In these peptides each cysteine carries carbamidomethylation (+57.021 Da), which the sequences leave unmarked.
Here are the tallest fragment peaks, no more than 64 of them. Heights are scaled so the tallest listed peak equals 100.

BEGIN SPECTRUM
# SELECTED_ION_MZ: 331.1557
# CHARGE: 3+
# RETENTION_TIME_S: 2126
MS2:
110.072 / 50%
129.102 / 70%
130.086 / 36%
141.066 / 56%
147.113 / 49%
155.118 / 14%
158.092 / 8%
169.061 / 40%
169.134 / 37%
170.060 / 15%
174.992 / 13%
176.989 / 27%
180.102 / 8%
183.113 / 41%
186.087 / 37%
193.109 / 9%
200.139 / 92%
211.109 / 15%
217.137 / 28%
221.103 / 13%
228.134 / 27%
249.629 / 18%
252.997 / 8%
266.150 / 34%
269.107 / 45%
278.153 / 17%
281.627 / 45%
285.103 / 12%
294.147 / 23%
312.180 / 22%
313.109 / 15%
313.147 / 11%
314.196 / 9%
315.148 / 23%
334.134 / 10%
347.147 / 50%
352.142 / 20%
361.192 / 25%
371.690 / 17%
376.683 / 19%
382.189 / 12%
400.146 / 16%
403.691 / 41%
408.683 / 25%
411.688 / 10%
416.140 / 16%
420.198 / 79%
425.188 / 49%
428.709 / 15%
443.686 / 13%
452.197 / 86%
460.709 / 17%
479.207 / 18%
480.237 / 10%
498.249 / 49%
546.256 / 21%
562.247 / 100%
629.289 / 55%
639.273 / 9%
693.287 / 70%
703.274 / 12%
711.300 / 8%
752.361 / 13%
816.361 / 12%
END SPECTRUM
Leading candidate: ANLMHM[Oxidation]MK
P(correct): 0.55
Also possible: ANLMHMM[Oxidation]K (0.45)
The site of the modification is ambiguous.
Protein match: RUN and FYVE domain-containing protein 1 (RUFY1, Q96T51)
Residues: 114-121
Taxon: Homo sapiens
Precursor neutral mass: 990.445 Da
Matched peaks (best match): y(1) at 147.113, y(2) at 278.153, y(3) at 425.188, y(4) at 562.247, y(4)^2 at 281.627, y(5) at 693.287, y(5)^2 at 347.147, y(6)^2 at 403.691, y(7)^2 at 460.709, b(2) at 186.087, y(1)-18 at 129.102, y(1)-17 at 130.086, y(3)-64 at 361.192, y(4)-64 at 498.249, y(4)-64^2 at 249.629, y(5)-64 at 629.289, y(5)-64^2 at 315.148, y(6)-64^2 at 371.690, y(7)-64^2 at 428.709, y(7)-17^2 at 452.197, b(2)-17 at 169.061, a(2) at 158.092, internal LMH at 382.189, internal MHM[Oxidation] at 416.140, imm. H at 110.072

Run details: Sample source (organism): Homo sapiens. Proteolysis: trypsin. Fragment ions were generated by HCD.